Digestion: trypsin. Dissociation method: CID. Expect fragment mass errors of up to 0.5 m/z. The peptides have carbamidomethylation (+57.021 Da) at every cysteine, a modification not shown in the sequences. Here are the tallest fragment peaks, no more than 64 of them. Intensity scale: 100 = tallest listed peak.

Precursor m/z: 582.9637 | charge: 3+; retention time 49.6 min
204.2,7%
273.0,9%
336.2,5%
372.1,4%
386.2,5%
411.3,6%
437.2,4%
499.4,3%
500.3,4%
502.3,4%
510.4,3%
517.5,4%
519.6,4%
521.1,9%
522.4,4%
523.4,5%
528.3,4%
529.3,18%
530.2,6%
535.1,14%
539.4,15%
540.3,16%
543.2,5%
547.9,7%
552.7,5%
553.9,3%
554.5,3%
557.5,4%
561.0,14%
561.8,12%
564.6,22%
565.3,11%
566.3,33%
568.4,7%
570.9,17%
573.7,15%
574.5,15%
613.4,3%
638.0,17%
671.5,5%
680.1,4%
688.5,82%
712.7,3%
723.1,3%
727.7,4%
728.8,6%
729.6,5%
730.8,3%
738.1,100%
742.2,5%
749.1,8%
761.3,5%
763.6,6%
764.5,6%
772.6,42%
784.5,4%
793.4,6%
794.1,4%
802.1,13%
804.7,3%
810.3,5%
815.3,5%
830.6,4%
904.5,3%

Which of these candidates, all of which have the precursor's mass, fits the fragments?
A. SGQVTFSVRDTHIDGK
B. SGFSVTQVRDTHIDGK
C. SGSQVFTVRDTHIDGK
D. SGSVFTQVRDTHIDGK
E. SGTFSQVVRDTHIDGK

A (SGQVTFSVRDTHIDGK). Ion matches (b and y): 13 for A, 8 for B, 8 for C, 7 for D and 7 for E.

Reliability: near certain
Identified fragments: y2+ 204.2, b3+ 273.0, b4+ 372.1, y9++ 521.1, y14+++ 535.1, b10++ 539.4, y10++ 564.6, y11++ 638.0, y12++ 688.5, y13++ 738.1, b14++ 772.6, y14++ 802.1, y15++ 830.6